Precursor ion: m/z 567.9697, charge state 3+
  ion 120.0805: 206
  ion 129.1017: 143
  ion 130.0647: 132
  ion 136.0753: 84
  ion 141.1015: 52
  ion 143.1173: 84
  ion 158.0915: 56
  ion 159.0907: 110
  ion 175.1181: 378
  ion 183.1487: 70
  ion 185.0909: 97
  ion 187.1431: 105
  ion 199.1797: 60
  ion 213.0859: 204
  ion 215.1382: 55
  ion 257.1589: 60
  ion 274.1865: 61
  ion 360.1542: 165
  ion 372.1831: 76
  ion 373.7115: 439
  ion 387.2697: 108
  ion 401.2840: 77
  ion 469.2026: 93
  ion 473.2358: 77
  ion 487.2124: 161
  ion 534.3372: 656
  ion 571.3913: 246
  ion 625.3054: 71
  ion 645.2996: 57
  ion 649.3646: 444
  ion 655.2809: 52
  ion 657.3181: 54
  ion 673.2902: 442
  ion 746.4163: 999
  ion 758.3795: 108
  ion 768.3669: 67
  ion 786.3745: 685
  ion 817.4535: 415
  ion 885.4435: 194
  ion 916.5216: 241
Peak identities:
175.1181,y1+ +R
274.1865,y2+ +V
387.2697,y3+ +L
534.3372,y4+ +F
649.3646,y5+ +D
746.4163,y6+ +P
373.7115,y6++
817.4535,y7+ +A
916.5216,y8+ +V
372.1831,b4+
487.2124,b5+ +D
673.2902,b6+ +W
786.3745,b7+ +L
885.4435,b8+ +V
158.0915,y1-NH3+
257.1589,y2-NH3+
469.2026,b5-H2O+
655.2809,b6-H2O+
768.3669,b7-H2O+
645.2996,a6+
758.3795,a7+
185.0909,int PD-CO
213.0859,int PD
360.1542,int PDF
473.2358,int PDFL
120.0805,imm. F
159.0907,imm. W
Possible sequences:
- KGGEDWLVAPDFLVR - 0.99
Formula: C79H120N20O22; Calculated mass: 1700.8886 Da; Mass error: -0.8 ppm; Taxon: Phaeodactylum tricornutum; Precursor neutral mass: 1700.887 Da; Residues whose order the peaks leave open: K1-E4

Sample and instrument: Sample organism: Phaeodactylum tricornutum. Experimental condition: material: cells. Proteolytic enzyme: trypsin. Spectrometer: Q Exactive Plus.